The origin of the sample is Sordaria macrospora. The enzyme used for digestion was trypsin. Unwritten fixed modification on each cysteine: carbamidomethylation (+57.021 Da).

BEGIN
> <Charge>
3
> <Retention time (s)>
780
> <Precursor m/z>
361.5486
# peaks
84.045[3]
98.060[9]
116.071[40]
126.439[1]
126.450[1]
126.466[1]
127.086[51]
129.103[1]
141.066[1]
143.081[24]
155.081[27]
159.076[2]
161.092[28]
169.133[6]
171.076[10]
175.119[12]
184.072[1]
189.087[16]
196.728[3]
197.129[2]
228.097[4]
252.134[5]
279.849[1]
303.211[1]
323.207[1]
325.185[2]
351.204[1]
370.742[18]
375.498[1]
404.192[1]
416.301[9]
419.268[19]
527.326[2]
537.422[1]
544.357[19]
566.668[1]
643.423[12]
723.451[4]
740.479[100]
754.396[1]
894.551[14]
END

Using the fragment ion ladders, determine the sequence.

The precursor sits at m/z 361.5486 with charge 3+, so the neutral mass is 1081.624 Da.

y series | from C-terminus | start H2O + H+ (19.018):
y1 175.119: +156.101 = R
y2 303.211: +128.092 = K
y3 416.301: +113.090 = L/I
y4 544.357: +128.056 = Q
y5 643.423: +99.066 = V
y6 740.479: +97.056 = P
y8 894.551: +154.072 = perhaps G + P (order unknown)
From: last y ion; to: whole peptide (MH+); difference: 188.08 = perhaps G + M, or S + T (order unknown)

That gives {188.08}{154.072}PVQLKR; these steps do not settle the rest. Mass does not tell L from I, so L stands for either.

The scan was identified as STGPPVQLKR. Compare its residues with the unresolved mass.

Gap 188.08 -> ST (188.080)
Gap 154.072 -> GP (154.074)
Its calculated mass is 1081.624 Da, and the precursor gives 1081.624.

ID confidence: 0.99
Matched peaks:
84.045,imm Q-NH3
127.086,internal GP-CO
141.066,internal TG-H2O
155.081,internal GP
159.076,internal TG
161.092,a2
169.133,internal PV-CO
171.076,b2-H2O
175.119,y1
189.087,b2
197.129,internal PV
228.097,b3-H2O
252.134,internal GPP
279.849,y7+++
303.211,y2
325.185,internal PVQ
351.204,internal GPPV
370.742,y6++
416.301,y3
419.268,y7++
527.326,y4-NH3
544.357,y4
643.423,y5
723.451,y6-NH3
740.479,y6
894.551,y8